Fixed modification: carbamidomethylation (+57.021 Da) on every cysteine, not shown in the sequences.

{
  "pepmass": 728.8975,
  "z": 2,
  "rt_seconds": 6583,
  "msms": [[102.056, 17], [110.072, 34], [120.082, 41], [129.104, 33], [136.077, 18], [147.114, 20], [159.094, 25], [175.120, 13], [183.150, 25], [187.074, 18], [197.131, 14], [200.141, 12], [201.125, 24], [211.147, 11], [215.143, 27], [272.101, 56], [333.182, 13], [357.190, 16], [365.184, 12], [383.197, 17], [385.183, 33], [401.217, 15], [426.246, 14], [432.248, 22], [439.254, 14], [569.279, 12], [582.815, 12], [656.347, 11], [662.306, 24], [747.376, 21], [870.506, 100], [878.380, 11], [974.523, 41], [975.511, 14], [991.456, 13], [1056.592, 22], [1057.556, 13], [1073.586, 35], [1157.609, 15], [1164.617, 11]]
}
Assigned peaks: 147.114: y1; 432.248: y4; 870.506: y8; 1056.592: y9; 1157.609: y10; 187.074: b2; 129.104: y1-H2O; 383.197: b4-H2O; 569.279: b5-H2O; 102.056: a1; 159.094: Imm-W
Likeliest peptide: EGLTWPELVIGDK
Estimated confidence: very high, 99%
Modifications: none | Mass error: +13.4 ppm | Explained intensity: 34% | Backbone bonds with an ion: 6 of 12 | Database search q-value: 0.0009 | Measured neutral mass: 1455.780 Da | Termini: one end was not made by the enzyme | Order not fixed by the main ion series: E1-G2, P6-V9, I10-D12

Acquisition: The sample comes from Homo sapiens. Sample details: strain: HK-2; material: cells. The enzyme used for digestion was trypsin. Instrument and fragmentation method: Q Exactive, HCD.